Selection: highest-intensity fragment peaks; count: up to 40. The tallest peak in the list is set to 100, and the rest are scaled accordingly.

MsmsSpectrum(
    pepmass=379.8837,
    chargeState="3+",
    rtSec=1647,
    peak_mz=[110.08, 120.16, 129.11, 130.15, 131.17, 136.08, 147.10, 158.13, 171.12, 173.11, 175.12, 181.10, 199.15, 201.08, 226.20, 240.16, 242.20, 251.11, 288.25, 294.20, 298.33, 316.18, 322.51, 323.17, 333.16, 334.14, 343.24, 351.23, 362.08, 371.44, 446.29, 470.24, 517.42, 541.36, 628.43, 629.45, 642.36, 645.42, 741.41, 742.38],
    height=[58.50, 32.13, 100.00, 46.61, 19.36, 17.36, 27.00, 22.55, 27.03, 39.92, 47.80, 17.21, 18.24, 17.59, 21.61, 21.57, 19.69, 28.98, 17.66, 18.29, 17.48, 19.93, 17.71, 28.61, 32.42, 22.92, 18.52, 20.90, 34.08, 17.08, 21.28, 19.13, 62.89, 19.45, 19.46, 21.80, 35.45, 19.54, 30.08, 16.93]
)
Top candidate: VPTVVTAHTGR - firm, 99%
Modified residues: none
Calculated monoisotopic mass: 1136.6302 Da
Precursor error: -0.8 ppm
Matched intensity: 28%
Backbone bonds with an ion: 7 of 10
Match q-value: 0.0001
From protein: MICAL-like protein 2 (Micall2, Q3TN34)
Residues: 535-545
Protein's organism: Mus musculus
Stretches of unproven order: V1-T3, T9-G10
Peak annotations:
mz,ion
110.08,immonium H
175.12,y1
298.33,b3
316.18,y3-NH3
333.16,y3
371.44,y7²⁺
470.24,y4
541.36,y5
642.36,y6
741.41,y7
742.38,y7 13C

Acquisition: The specimen is from Mus musculus. The study asks how the C-terminal domain of the transcriptional coactivator PGC-1α binds RNA and assembles protein complexes in muscle cells. Recombinant His-tagged PGC-1α CTD was used to pull down interacting proteins from C2C12 myotube nuclear extracts, with or without RNase treatment, against no-bait controls; TMT proteomics was also performed. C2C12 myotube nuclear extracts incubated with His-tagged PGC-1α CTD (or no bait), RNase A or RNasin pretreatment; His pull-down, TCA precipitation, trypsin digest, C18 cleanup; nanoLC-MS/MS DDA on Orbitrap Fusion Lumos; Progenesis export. Digest: trypsin. Low-resolution MS/MS; allow 0.5 m/z on fragment masses.